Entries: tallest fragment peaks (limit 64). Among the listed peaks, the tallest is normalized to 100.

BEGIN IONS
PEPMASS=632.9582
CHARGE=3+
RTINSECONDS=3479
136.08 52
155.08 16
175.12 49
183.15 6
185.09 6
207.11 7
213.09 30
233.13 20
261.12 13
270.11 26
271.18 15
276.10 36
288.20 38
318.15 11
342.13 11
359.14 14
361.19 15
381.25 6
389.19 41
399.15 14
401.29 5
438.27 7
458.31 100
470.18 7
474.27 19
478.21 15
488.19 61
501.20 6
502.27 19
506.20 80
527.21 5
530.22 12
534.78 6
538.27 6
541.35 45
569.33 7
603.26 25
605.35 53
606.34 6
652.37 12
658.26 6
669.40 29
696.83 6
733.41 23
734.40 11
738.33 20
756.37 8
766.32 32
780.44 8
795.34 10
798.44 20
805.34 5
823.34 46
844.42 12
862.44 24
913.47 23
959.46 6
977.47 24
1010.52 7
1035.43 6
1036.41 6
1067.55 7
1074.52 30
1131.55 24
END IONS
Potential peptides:
1) C[Pyro-carbamidomethyl]SKFPYGPDEQM[Oxidation]GIIR: 0.70
2) something else: 0.30
Annotation: 175.12 is y(1), 288.20 is y(2), 401.29 is y(3), 458.31 is y(4), 605.35 is y(5), 733.41 is y(6), 862.44 is y(7), 977.47 is y(8), 1074.52 is y(9), 1131.55 is y(10), 359.14 is b(3), 506.20 is b(4), 603.26 is b(5), 766.32 is b(6), 823.34 is b(7), 1035.43 is b(9), 805.34 is b(14)(2+), 271.18 is y(2)-NH3, 541.35 is y(5)-CH4SO, 669.40 is y(6)-CH4SO, 798.44 is y(7)-CH4SO, 844.42 is y(7)-H2O, 913.47 is y(8)-CH4SO, 959.46 is y(8)-H2O, 1067.55 is y(10)-CH4SO, 488.19 is b(4)-H2O, 478.21 is a(4), 738.33 is a(6), 155.08 is int. GP, 185.09 is int. PD-CO, 213.09 is int. PD, 233.13 is int. PY-CO, 261.12 is int. PY, 270.11 is int. GPD, 276.10 is int. QM[Oxidation], 318.15 is int. PYG, 342.13 is int. PDE, 399.15 is int. GPDE, 530.22 is int. PYGPD, 136.08 is imm. Y

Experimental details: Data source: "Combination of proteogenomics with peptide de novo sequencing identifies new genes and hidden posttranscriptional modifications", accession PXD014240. This sample is of Sordaria macrospora origin. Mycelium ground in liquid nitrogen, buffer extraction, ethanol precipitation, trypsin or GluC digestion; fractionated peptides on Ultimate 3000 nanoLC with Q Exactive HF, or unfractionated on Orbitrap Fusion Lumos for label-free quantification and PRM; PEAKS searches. The sample: strain: R19027 (wild type); genotype: wild type; genome: PRJNA391581; material: mycelium; time: 7 days; medium: BMM liquid medium; method: trypsin digestion, pH 8. Protein cleavage by trypsin.